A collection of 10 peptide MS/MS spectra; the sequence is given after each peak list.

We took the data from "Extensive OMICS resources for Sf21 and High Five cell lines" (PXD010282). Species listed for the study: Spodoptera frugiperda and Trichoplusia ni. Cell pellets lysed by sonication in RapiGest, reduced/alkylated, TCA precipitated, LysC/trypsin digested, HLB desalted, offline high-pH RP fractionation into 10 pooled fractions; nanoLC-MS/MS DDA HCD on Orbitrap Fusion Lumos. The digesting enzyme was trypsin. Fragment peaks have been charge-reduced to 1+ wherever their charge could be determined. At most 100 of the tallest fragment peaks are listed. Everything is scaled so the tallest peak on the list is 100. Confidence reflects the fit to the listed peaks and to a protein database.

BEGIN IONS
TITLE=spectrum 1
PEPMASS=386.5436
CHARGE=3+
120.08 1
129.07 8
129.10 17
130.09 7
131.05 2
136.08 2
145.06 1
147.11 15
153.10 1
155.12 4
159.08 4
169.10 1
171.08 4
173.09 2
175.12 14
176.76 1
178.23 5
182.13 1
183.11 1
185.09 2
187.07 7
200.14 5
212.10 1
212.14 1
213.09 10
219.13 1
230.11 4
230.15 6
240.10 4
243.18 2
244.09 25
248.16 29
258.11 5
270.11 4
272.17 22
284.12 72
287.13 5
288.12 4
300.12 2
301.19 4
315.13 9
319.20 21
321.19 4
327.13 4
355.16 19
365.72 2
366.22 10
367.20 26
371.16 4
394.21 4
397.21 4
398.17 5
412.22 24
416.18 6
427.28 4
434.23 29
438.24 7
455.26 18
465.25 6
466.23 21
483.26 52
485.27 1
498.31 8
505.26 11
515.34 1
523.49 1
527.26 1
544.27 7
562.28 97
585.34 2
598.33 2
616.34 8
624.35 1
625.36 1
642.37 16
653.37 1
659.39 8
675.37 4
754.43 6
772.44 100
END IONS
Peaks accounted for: 147.11 -> y(1) +K | 248.16 -> y(2) +T | 319.20 -> y(3) +A | 434.23 -> y(4) +D | 505.26 -> y(5) +A | 562.28 -> y(6) +G | 675.37 -> y(7) +L | 200.14 -> b(2) +KA | 412.22 -> b(4) +PD | 483.26 -> b(5) +A | 653.37 -> b(7) +LG | 129.10 -> y(1)-H2O | 130.09 -> y(1)-NH3 | 230.15 -> y(2)-H2O | 301.19 -> y(3)-H2O | 544.27 -> y(6)-H2O | 182.13 -> b(2)-H2O | 183.11 -> b(2)-NH3 | 394.21 -> b(4)-H2O | 465.25 -> b(5)-H2O | 466.23 -> b(5)-NH3 | 455.26 -> a(5) | 244.09 -> GAD internal | 258.11 -> ADA internal | 270.11 -> DAT-H2O internal | 284.12 -> APD internal | 288.12 -> DAT internal | 315.13 -> GADA internal | 355.16 -> APDA internal | 397.21 -> PDAL internal
Proposed peptide: KAPDALGADATK 0.99
Modified residues: none
Order not shown by the fragments: K1-A2, P3-D4

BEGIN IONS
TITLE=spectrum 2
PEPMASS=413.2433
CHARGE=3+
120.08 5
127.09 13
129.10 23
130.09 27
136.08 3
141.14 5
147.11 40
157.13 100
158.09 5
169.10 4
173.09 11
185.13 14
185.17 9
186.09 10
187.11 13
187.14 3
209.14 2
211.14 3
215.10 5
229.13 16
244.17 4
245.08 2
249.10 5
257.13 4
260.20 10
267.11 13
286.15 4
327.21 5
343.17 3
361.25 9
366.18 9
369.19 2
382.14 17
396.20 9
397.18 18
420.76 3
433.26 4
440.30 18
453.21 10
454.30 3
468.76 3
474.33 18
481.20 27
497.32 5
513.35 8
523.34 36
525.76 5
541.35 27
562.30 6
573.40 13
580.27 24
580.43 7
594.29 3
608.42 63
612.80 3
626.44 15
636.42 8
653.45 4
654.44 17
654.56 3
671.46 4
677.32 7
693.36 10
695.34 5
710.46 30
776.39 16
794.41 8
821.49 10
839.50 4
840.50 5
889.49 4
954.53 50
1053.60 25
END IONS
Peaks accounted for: 147.11 -> y(1) +K | 260.20 -> y(2) +I | 361.25 -> y(3) +T | 474.33 -> y(4) +L | 573.40 -> y(5) +V | 710.46 -> y(6) +H | 839.50 -> y(7) +E | 954.53 -> y(8) +D | 1053.60 -> y(9) +V | 185.13 -> b(2) +AI | 129.10 -> y(1)-H2O | 130.09 -> y(1)-NH3 | 821.49 -> y(7)-H2O | 468.76 -> y(8)-H2O^2 | 157.13 -> a(2) | 366.18 -> EHV internal | 382.14 -> DEH internal | 481.20 -> VDEH internal
Proposed peptide: AIVDEHVLTIK 0.99
Modified residues: none
Order not shown by the fragments: A1-I2

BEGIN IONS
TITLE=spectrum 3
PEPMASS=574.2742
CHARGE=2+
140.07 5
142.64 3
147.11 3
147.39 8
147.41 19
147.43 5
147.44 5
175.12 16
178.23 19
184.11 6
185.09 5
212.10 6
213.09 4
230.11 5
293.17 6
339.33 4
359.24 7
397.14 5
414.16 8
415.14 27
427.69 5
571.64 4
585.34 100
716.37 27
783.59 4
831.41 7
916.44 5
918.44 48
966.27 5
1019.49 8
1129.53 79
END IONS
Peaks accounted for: 175.12 -> y(1) +R | 359.24 -> y(3) +AL | 585.34 -> y(5) +PE | 293.17 -> y(5)^2 | 716.37 -> y(6) +M | 831.41 -> y(7) +D | 918.44 -> y(8) +S | 1019.49 -> y(9) +T | 230.11 -> b(2) +QT | 212.10 -> b(2)-H2O | 213.09 -> b(2)-NH3 | 414.16 -> b(4)-H2O | 415.14 -> b(4)-NH3
Proposed peptide: QTSDMPEALR 0.99
Modified residues: none
Order not shown by the fragments: P6-E7, A8-L9

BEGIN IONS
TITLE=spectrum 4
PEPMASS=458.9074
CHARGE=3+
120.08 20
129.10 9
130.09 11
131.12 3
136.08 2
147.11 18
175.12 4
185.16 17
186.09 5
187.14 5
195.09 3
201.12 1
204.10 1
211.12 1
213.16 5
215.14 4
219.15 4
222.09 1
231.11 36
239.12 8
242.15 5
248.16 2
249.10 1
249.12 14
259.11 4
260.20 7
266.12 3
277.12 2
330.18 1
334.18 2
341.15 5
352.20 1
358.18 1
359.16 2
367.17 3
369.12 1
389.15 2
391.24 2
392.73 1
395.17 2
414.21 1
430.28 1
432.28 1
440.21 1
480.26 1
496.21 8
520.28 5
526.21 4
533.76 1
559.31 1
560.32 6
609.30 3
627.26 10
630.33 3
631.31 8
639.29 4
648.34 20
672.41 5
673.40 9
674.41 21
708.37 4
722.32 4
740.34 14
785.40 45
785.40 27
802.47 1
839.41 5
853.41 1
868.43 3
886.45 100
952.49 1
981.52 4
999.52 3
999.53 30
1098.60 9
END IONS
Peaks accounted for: 147.11 -> y(1) +K | 260.20 -> y(2) +I | 391.24 -> y(3) +M | 520.28 -> y(4) +E | 648.34 -> y(5) +Q | 785.40 -> y(6) +H | 886.45 -> y(7) +T | 999.53 -> y(8) +I | 1098.60 -> y(9) +V | 277.12 -> b(2) +EF | 129.10 -> y(1)-H2O | 130.09 -> y(1)-NH3 | 630.33 -> y(5)-H2O | 631.31 -> y(5)-NH3 | 868.43 -> y(7)-H2O | 981.52 -> y(8)-H2O | 259.11 -> b(2)-H2O | 358.18 -> b(3)-H2O | 249.12 -> a(2) | 185.16 -> VI-CO internal | 187.14 -> IT-CO internal | 211.12 -> TH-CO internal | 213.16 -> VI internal | 215.14 -> IT internal | 239.12 -> TH internal | 266.12 -> HQ internal | 352.20 -> ITH internal | 367.17 -> THQ internal | 389.15 -> QEM internal | 395.17 -> HQE internal | 480.26 -> ITHQ internal | 496.21 -> THQE internal | 526.21 -> HQEM internal | 120.08 -> immonium F
Proposed peptide: EFVITHQEMIK 0.99
Modified residues: none
Order not shown by the fragments: E1-F2

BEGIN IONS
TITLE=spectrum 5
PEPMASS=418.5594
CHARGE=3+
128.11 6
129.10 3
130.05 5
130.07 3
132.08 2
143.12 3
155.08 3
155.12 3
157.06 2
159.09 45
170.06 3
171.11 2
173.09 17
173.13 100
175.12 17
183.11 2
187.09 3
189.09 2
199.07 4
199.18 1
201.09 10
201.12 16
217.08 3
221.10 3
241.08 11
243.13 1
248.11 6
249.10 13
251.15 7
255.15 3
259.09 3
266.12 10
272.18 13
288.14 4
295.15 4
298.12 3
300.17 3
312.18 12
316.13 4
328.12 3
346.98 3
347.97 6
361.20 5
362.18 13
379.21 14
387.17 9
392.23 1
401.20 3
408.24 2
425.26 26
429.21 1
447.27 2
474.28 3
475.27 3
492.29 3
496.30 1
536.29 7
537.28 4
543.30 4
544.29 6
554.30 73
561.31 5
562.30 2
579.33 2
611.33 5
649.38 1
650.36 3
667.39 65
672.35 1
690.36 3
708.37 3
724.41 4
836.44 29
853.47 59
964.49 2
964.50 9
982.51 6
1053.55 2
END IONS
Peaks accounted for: 175.12 -> y(1) +R | 312.18 -> y(2) +H | 425.26 -> y(3) +L | 554.30 -> y(4) +E | 667.39 -> y(5) +I | 853.47 -> y(6) +W | 982.51 -> y(7) +E | 1053.55 -> y(8) +A | 201.12 -> b(2) +TV | 401.20 -> b(4) +AE | 295.15 -> y(2)-NH3 | 408.24 -> y(3)-NH3 | 536.29 -> y(4)-H2O | 537.28 -> y(4)-NH3 | 649.38 -> y(5)-H2O | 650.36 -> y(5)-NH3 | 836.44 -> y(6)-NH3 | 964.50 -> y(7)-H2O | 183.11 -> b(2)-H2O | 173.13 -> a(2) | 143.12 -> VA-CO internal | 171.11 -> VA internal | 173.09 -> AE-CO internal | 201.09 -> AE internal | 243.13 -> IE internal | 272.18 -> WI-CO internal | 288.14 -> EW-CO internal | 298.12 -> EW-H2O internal | 300.17 -> WI internal | 316.13 -> EW internal | 387.17 -> AEW internal | 429.21 -> EWI internal | 159.09 -> immonium W
Proposed peptide: TVAEWIELHR 0.99
Modified residues: none
Order not shown by the fragments: T1-V2

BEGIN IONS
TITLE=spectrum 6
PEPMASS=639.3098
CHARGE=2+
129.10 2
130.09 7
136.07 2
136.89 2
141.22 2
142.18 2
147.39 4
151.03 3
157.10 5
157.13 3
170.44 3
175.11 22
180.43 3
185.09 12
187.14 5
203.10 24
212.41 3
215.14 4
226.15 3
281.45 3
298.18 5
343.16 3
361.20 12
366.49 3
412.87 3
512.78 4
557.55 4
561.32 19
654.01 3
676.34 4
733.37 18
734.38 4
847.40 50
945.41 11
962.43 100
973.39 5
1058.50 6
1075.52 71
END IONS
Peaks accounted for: 361.20 -> y(2) +WR | 561.32 -> y(4) +TV | 676.34 -> y(5) +D | 733.37 -> y(6) +G | 847.40 -> y(7) +N | 962.43 -> y(8) +D | 1075.52 -> y(9) +L | 203.10 -> b(2) +TT | 945.41 -> y(8)-NH3 | 1058.50 -> y(9)-NH3 | 185.09 -> b(2)-H2O | 298.18 -> b(3)-H2O | 175.11 -> a(2) | 187.14 -> TL-CO internal | 215.14 -> TL internal | 343.16 -> LDN internal
Proposed peptide: TTLDNGDTVWR 0.99
Modified residues: none
Order not shown by the fragments: T8-V9, W10-R11

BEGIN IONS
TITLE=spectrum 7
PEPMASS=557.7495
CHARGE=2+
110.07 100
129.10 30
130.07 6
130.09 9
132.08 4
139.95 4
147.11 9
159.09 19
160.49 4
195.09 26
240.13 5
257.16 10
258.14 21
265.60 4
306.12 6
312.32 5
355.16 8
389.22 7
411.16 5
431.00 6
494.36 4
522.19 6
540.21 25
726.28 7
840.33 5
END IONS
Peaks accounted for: 147.11 -> y(1) +K | 389.22 -> y(3) +NQ | 195.09 -> b(2) +HG | 411.16 -> b(4) +ES | 540.21 -> b(5) +E | 726.28 -> b(6) +W | 840.33 -> b(7) +N | 129.10 -> y(1)-H2O | 130.09 -> y(1)-NH3 | 257.16 -> y(2)-H2O | 258.14 -> y(2)-NH3 | 306.12 -> b(3)-H2O | 522.19 -> b(5)-H2O | 110.07 -> immonium H | 159.09 -> immonium W
Proposed peptide: HGESEWNQK 0.99
Modified residues: none
Order not shown by the fragments: H1-G2, E3-S4

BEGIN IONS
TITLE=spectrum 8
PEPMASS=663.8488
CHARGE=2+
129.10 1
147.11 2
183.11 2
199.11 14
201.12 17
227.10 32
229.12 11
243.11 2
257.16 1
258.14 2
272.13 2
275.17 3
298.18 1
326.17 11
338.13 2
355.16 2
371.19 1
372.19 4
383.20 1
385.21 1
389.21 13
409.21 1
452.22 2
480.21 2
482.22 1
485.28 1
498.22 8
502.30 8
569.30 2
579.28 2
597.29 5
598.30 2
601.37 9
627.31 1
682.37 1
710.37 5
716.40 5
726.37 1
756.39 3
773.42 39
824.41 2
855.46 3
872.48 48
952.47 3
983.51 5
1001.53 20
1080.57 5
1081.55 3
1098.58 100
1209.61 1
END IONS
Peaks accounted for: 147.11 -> y(1) +K | 275.17 -> y(2) +Q | 389.21 -> y(3) +N | 502.30 -> y(4) +I | 601.37 -> y(5) +V | 716.40 -> y(6) +D | 773.42 -> y(7) +G | 872.48 -> y(8) +V | 1001.53 -> y(9) +E | 1098.58 -> y(10) +P | 229.12 -> b(2) +VE | 326.17 -> b(3) +P | 129.10 -> y(1)-H2O | 257.16 -> y(2)-H2O | 258.14 -> y(2)-NH3 | 372.19 -> y(3)-NH3 | 485.28 -> y(4)-NH3 | 756.39 -> y(7)-NH3 | 855.46 -> y(8)-NH3 | 983.51 -> y(9)-H2O | 1080.57 -> y(10)-H2O | 1081.55 -> y(10)-NH3 | 1209.61 -> y(11)-H2O | 201.12 -> a(2) | 298.18 -> a(3) | 199.11 -> EP-CO internal | 227.10 -> EP internal | 243.11 -> NQ internal | 272.13 -> VGD internal | 371.19 -> VGDV internal | 385.21 -> GDVI internal | 498.22 -> PEVGD internal | 597.29 -> PEVGDV internal
Proposed peptide: VEPEVGDVINQK 0.99
Modified residues: none
Order not shown by the fragments: V1-E2

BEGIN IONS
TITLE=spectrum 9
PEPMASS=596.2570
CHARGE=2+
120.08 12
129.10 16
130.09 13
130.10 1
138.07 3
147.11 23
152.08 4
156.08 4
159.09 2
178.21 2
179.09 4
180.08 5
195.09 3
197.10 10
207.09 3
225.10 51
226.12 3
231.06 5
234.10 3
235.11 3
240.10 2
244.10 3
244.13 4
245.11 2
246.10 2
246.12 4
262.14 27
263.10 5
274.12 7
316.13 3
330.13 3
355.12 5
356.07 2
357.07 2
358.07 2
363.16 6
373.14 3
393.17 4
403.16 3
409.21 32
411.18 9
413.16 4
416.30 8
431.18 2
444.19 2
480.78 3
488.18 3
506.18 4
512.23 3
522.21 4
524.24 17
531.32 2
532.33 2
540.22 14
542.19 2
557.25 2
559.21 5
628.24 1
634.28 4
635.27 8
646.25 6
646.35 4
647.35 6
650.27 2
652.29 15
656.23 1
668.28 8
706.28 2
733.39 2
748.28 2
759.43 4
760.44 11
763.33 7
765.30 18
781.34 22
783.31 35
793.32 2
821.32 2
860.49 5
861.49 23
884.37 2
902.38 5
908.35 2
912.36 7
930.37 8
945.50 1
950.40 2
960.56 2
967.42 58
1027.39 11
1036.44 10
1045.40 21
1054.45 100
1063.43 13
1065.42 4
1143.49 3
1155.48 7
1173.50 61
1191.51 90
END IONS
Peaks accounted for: 147.11 -> y(1) +K | 262.14 -> y(2) +D | 409.21 -> y(3) +F | 524.24 -> y(4) +D | 652.29 -> y(5) +Q | 781.34 -> y(6) +E | 967.42 -> y(7) +W | 1054.45 -> y(8) +S | 225.10 -> b(2) +HS | 411.18 -> b(3) +W | 540.22 -> b(4) +E | 668.28 -> b(5) +Q | 783.31 -> b(6) +D | 930.37 -> b(7) +F | 1045.40 -> b(8) +D | 129.10 -> y(1)-H2O | 130.09 -> y(1)-NH3 | 244.13 -> y(2)-H2O | 245.11 -> y(2)-NH3 | 634.28 -> y(5)-H2O | 635.27 -> y(5)-NH3 | 763.33 -> y(6)-H2O | 950.40 -> y(7)-NH3 | 1036.44 -> y(8)-H2O | 207.09 -> b(2)-H2O | 393.17 -> b(3)-H2O | 522.21 -> b(4)-H2O | 650.27 -> b(5)-H2O | 765.30 -> b(6)-H2O | 912.36 -> b(7)-H2O | 1027.39 -> b(8)-H2O | 197.10 -> a(2) | 512.23 -> a(4) | 902.38 -> a(7) | 1191.51 -> prec | 235.11 -> DF-CO internal | 244.10 -> QD internal | 246.12 -> SW-CO internal | 263.10 -> DF internal | 274.12 -> SW internal | 316.13 -> WE internal | 373.14 -> EQD internal | 403.16 -> SWE internal | 444.19 -> WEQ internal | 559.21 -> WEQD internal | 120.08 -> immonium F | 159.09 -> immonium W
Proposed peptide: HSWEQDFDK 0.99
Modified residues: none
Order not shown by the fragments: none

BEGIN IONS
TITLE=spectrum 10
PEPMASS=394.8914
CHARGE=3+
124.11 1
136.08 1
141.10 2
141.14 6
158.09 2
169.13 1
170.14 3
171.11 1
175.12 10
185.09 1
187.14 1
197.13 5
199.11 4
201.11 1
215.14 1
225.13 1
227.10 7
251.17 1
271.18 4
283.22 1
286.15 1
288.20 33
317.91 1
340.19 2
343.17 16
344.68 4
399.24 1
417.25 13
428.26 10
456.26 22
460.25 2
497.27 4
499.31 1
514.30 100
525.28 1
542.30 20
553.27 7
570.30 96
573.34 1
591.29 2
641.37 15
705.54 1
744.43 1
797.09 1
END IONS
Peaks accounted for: 175.12 -> y(1) +R | 288.20 -> y(2) +I | 417.25 -> y(3) +E | 514.30 -> y(4) +P | 286.15 -> b(2) +RE | 343.17 -> b(3) +G | 456.26 -> b(4) +L | 570.30 -> b(5) +N | 158.09 -> y(1)-NH3 | 271.18 -> y(2)-NH3 | 399.24 -> y(3)-H2O | 497.27 -> y(4)-NH3 | 553.27 -> b(5)-NH3 | 428.26 -> a(4) | 542.30 -> a(5) | 169.13 -> VP-CO internal | 171.11 -> GL internal | 197.13 -> VP internal | 199.11 -> PE-CO internal | 227.10 -> PE internal | 340.19 -> PEI internal
Proposed peptide: REGLNVPEIR 0.99
Modified residues: none
Order not shown by the fragments: R1-E2